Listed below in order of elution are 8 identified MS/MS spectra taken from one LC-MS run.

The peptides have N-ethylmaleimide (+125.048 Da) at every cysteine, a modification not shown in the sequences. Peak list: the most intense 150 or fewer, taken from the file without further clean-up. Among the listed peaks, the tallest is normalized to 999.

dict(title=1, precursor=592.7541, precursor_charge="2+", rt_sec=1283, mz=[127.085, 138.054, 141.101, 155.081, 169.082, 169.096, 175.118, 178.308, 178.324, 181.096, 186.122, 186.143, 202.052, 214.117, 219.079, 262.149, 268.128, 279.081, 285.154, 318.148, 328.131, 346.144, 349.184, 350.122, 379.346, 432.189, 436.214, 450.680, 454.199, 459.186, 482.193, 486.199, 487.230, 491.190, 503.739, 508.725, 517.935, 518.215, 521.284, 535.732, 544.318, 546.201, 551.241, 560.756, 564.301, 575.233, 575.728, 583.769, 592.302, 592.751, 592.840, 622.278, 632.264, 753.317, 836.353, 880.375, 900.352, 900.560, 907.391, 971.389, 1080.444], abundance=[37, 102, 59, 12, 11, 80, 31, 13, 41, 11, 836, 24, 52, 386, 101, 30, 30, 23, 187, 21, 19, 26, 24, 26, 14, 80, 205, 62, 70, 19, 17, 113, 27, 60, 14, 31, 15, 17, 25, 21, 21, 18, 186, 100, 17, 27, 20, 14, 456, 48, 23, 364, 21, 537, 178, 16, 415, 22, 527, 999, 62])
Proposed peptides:
1) NVAM[Oxidation]MADSSSR (confidence 99%)
Share of listed intensity explained: 80%
Neutral mass: 1183.494 Da
Explained peaks:
175.12	y1
262.15	y2
349.18	y3
436.21	y4
551.24	y5
622.28	y6
753.32	y7
900.35	y8
450.68	y8^2+
971.39	y9
486.20	y9^2+
535.73	y10^2+
214.12	b2
285.15	b3
432.19	b4
836.35	y8-64
907.39	y9-64
454.20	y9-64^2+
268.13	b3-17
546.20	b5-17
186.12	a2
560.76	precursor-64^2+
592.75	precursor^2+
219.08	internal-AM[Oxidation]
279.08	internal-M[Oxidation]M
318.15	internal-VAM[Oxidation]
350.12	internal-AM[Oxidation]M

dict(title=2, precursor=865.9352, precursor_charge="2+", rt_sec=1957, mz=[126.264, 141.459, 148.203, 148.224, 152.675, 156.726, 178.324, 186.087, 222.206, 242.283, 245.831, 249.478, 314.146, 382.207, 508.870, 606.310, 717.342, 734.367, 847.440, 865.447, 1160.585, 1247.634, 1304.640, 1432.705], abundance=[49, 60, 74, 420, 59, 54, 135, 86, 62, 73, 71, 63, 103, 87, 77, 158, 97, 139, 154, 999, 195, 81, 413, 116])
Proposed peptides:
1) GGALGAGSGGAQIQGTEATK (confidence 90%)
Share of listed intensity explained: 40%
Neutral mass: 1729.856 Da
Explained peaks:
606.31	y6
734.37	y7
847.44	y8
1160.59	y12
1247.63	y13
1304.64	y14
1432.71	y16
186.09	b3
717.34	y7-17
314.15	internal-GGAQ

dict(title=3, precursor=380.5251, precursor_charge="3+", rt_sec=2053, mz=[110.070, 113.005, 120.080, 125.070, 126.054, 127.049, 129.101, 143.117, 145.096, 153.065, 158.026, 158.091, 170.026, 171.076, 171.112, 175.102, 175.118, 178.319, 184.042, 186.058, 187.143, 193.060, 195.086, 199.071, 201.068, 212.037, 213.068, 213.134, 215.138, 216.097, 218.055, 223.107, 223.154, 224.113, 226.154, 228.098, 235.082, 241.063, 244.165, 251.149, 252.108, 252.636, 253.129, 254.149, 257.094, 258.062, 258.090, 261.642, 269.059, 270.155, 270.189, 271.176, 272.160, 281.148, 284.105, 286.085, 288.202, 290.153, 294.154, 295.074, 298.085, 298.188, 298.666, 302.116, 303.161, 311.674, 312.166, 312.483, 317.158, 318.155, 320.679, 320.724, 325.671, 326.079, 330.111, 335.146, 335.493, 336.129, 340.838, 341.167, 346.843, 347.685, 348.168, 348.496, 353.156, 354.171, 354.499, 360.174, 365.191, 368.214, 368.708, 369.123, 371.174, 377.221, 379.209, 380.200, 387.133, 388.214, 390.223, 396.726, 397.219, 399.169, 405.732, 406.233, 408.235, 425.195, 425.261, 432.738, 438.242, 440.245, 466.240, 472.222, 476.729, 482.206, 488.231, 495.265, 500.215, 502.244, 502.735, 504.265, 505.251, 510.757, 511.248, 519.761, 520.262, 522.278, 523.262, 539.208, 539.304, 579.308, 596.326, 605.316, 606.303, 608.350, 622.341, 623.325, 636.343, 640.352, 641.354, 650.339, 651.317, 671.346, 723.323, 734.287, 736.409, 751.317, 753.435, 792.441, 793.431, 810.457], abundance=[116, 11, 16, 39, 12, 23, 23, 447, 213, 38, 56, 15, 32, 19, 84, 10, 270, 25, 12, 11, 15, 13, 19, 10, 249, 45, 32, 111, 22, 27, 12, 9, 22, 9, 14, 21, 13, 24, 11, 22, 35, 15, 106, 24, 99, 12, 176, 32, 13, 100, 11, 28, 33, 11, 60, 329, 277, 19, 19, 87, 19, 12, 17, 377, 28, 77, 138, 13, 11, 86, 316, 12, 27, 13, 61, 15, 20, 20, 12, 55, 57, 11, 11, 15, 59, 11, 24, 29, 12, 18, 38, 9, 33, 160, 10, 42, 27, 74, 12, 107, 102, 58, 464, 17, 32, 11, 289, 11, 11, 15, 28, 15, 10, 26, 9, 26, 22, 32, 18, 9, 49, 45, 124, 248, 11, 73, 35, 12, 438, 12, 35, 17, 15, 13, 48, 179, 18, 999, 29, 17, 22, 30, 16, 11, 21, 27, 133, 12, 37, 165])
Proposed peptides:
1) TCGLTNHIR (confidence 99%)
Share of listed intensity explained: 74%
Neutral mass: 1138.553 Da
Explained peaks:
175.12	y1
288.20	y2
425.26	y3
213.13	y3^2+
539.30	y4
270.16	y4^2+
640.35	y5
320.68	y5^2+
753.44	y6
377.22	y6^2+
810.46	y7
405.73	y7^2+
519.76	y8^2+
346.84	y8^3+
330.11	b2
387.13	b3
500.22	b4
158.09	y1-17
271.18	y2-17
408.24	y3-17
522.28	y4-17
261.64	y4-17^2+
622.34	y5-18
623.33	y5-17
311.67	y5-18^2+
312.17	y5-17^2+
736.41	y6-17
368.21	y6-18^2+
368.71	y6-17^2+
792.44	y7-18
793.43	y7-17
396.73	y7-18^2+
397.22	y7-17^2+
510.76	y8-18^2+
511.25	y8-17^2+
369.12	b3-18
482.21	b4-18
302.12	a2
472.22	a4
143.12	internal-GL-28
171.11	internal-GL
187.14	internal-LT-28
215.14	internal-LT
216.10	internal-TN
223.15	internal-HI-28
224.11	internal-NH-28
251.15	internal-HI
252.11	internal-NH
254.15	internal-GLT-18
258.09	internal-CG-28
272.16	internal-GLT
286.09	internal-CG
335.15	internal-TNH-18
353.16	internal-TNH
365.19	internal-NHI
399.17	internal-CGL
466.24	internal-LTNH
110.07	immonium H
406.23	y7^2+ 13C
520.26	y8^2+ 13C
641.35	y5 13C

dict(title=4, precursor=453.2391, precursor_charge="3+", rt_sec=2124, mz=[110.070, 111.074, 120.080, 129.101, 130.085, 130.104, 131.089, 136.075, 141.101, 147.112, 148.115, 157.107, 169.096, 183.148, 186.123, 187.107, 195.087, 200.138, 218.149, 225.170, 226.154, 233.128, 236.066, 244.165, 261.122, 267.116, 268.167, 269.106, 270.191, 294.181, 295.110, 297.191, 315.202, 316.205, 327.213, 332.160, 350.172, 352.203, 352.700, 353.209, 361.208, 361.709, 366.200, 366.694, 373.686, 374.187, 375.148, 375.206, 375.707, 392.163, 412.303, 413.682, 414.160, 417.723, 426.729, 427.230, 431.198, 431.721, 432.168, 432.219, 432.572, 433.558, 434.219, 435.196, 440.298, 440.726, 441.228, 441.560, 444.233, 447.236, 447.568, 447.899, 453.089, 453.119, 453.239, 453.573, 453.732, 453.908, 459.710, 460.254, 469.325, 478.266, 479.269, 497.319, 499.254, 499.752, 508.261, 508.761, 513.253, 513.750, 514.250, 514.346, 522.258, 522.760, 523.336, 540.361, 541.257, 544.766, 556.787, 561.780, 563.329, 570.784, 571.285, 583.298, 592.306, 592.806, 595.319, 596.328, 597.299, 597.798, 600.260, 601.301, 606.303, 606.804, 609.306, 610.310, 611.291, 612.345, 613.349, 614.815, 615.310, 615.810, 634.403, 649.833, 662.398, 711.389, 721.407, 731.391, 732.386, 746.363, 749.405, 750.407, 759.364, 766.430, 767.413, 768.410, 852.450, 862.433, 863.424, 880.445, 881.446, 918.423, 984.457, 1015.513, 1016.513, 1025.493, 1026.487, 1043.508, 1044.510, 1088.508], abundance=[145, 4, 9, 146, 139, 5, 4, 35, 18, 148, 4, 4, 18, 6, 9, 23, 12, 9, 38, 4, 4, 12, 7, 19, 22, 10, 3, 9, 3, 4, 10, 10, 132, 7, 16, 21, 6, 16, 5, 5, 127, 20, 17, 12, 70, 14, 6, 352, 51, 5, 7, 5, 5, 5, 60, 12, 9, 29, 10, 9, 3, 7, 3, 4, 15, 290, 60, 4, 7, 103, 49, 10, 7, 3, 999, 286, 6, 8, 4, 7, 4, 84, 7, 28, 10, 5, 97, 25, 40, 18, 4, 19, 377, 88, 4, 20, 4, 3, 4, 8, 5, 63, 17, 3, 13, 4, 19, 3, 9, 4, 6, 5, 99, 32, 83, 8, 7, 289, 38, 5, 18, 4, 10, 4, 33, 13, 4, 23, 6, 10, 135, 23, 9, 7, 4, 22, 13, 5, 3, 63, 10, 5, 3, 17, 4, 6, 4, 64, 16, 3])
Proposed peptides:
1) RLGLGDHMYPAK (confidence 99%)
Share of listed intensity explained: 87%
Neutral mass: 1356.695 Da
Explained peaks:
147.11	y1
218.15	y2
315.20	y3
478.27	y4
609.31	y5
746.36	y6
373.69	y6^2+
431.20	y7^2+
459.71	y8^2+
544.77	y10^2+
601.30	y11^2+
270.19	b2
327.21	b3
440.30	b4
497.32	b5
612.35	b6
749.41	b7
375.21	b7^2+
880.45	b8
440.73	b8^2+
1043.51	b9
522.26	b9^2+
570.78	b10^2+
606.30	b11^2+
129.10	y1-18
130.09	y1-17
200.14	y2-18
297.19	y3-18
460.25	y4-18
592.31	y11-18^2+
595.32	b6-17
731.39	b7-18
366.20	b7-18^2+
366.69	b7-17^2+
862.43	b8-18
863.42	b8-17
431.72	b8-18^2+
1025.49	b9-18
513.25	b9-18^2+
561.78	b10-18^2+
597.30	b11-18^2+
412.30	a4
469.33	a5
721.41	a7
852.45	a8
1015.51	a9
447.24	precursor-18^3+
453.24	precursor^3+
141.10	internal-PA-28
169.10	internal-PA
233.13	internal-YP-28
261.12	internal-YP
267.12	internal-MY-28
269.11	internal-HM
295.11	internal-MY
332.16	internal-YPA
392.16	internal-MYP
432.17	internal-HMY
110.07	immonium H
136.08	immonium Y
111.07	immonium H 13C
130.10	y1-18 13C
131.09	y1-17 13C
148.12	y1 13C
316.21	y3 13C
374.19	y6^2+ 13C
375.71	b7^2+ 13C
432.22	b8-18^2+ 13C
441.23	b8^2+ 13C
447.57	precursor-18^3+ 13C
447.90	precursor-18^3+ 13C2
453.57	precursor^3+ 13C
453.91	precursor^3+ 13C2
479.27	y4 13C
513.75	b9-18^2+ 13C
514.25	b9-18^2+ 13C2
522.76	b9^2+ 13C
571.29	b10^2+ 13C
592.81	y11-18^2+ 13C
596.33	b6-17 13C
597.80	b11-18^2+ 13C
606.80	b11^2+ 13C
610.31	y5 13C
613.35	b6 13C
750.41	b7 13C
881.45	b8 13C
1016.51	a9 13C
1044.51	b9 13C

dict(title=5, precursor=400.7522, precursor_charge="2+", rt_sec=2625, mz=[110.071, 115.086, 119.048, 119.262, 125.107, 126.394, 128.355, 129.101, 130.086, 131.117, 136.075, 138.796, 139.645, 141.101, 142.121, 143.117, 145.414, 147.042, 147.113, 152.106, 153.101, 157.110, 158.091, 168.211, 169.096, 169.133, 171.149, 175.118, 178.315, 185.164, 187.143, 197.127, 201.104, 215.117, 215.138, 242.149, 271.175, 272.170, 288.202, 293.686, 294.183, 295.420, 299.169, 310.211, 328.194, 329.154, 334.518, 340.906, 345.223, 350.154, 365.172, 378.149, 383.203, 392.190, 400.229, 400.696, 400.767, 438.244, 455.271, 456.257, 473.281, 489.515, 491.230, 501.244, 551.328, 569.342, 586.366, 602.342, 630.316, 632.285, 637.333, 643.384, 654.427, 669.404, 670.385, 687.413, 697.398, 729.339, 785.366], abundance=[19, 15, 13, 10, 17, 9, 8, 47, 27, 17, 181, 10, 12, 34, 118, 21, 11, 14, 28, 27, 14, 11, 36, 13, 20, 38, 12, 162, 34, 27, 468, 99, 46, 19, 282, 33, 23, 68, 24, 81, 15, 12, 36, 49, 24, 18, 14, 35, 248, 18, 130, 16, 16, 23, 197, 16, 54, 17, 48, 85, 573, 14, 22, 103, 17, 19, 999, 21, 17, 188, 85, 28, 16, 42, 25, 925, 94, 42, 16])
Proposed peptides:
1) ITIQGLR (confidence 99%)
Share of listed intensity explained: 66%
Neutral mass: 799.490 Da
Explained peaks:
175.12	y1
288.20	y2
345.22	y3
473.28	y4
586.37	y5
293.69	y5^2+
687.41	y6
215.14	b2
157.11	y1-18
158.09	y1-17
271.18	y2-17
328.19	y3-17
455.27	y4-18
456.26	y4-17
569.34	y5-17
669.40	y6-18
670.39	y6-17
197.13	b2-18
310.21	b3-18
187.14	a2
242.15	internal-IQ
299.17	internal-IQG

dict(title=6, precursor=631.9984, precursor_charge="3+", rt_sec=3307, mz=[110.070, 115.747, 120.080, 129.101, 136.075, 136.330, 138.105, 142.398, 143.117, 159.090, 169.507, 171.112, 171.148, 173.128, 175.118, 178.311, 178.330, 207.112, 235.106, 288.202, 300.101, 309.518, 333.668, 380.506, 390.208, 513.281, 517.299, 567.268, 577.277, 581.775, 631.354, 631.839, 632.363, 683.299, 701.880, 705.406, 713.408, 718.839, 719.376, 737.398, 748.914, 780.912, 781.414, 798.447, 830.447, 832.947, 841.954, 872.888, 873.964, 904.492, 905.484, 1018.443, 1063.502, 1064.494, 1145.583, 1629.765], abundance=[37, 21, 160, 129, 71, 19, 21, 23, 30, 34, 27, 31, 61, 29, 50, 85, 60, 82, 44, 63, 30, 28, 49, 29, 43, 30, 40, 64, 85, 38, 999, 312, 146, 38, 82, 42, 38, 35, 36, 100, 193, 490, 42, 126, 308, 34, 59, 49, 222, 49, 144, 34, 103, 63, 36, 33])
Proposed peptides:
1) FSVSATRPSLASIGM[Oxidation]PTR (confidence 90%)
Share of listed intensity explained: 40%
Neutral mass: 1892.973 Da
Explained peaks:
175.12	y1
577.28	y5
1145.58	y11
701.88	y13^2+
737.40	y14^2+
780.91	y15^2+
830.45	y16^2+
873.96	y17^2+
235.11	b2
513.28	y5-64
748.91	y15-64^2+
798.45	y16-64^2+
207.11	a2
143.12	internal-IG-28
171.11	internal-IG
120.08	immonium F
781.41	y15^2+ 13C

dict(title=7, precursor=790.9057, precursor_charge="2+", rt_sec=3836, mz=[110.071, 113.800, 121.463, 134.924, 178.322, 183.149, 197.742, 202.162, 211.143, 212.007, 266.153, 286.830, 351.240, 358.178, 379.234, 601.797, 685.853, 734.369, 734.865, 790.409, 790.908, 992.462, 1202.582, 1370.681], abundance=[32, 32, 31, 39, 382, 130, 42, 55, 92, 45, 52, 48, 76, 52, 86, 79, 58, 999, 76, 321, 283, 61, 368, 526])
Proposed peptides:
1) LPPAPLDSGPFGAEGR (confidence 90%)
Share of listed intensity explained: 73%
Neutral mass: 1579.797 Da
Explained peaks:
992.46	y10
1202.58	y12
601.80	y12^2+
1370.68	y14
685.85	y14^2+
734.37	y15^2+
211.14	b2
379.23	b4
183.15	a2
351.24	a4
790.91	precursor^2+
266.15	internal-PPA
734.87	y15^2+ 13C

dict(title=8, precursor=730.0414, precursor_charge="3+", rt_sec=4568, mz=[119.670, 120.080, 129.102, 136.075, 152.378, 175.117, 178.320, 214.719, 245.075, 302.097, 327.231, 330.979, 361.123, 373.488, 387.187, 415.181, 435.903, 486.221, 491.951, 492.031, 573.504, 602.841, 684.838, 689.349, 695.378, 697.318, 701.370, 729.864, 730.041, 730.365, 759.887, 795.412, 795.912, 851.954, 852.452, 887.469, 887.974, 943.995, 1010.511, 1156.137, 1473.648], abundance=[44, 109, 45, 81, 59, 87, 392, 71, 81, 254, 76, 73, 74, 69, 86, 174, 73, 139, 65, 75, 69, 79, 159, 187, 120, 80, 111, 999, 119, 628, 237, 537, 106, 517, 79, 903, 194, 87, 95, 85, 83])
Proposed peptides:
1) DEGLAIAENAFVHDHALLPR (confidence 90%)
Share of listed intensity explained: 51%
Taxon: Rhodotorula toruloides
Neutral mass: 2187.102 Da
Explained peaks:
175.12	y1
602.84	y10^2+
695.38	y12^2+
759.89	y13^2+
795.41	y14^2+
851.95	y15^2+
887.47	y16^2+
944.00	y17^2+
245.08	b2
302.10	b3
415.18	b4
486.22	b5
387.19	a4
730.04	precursor^3+
120.08	immonium F
795.91	y14^2+ 13C
852.45	y15^2+ 13C
887.97	y16^2+ 13C

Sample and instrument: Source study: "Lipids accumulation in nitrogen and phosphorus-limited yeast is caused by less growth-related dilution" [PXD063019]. The study's record names Yarrowia lipolytica and Rhodotorula toruloides. The sample: strain: IFO0880; material: cells; method: label-free data-dependent acquisition, Orbitrap Fusion Lumos. Protease: trypsin. Frag. method: HCD.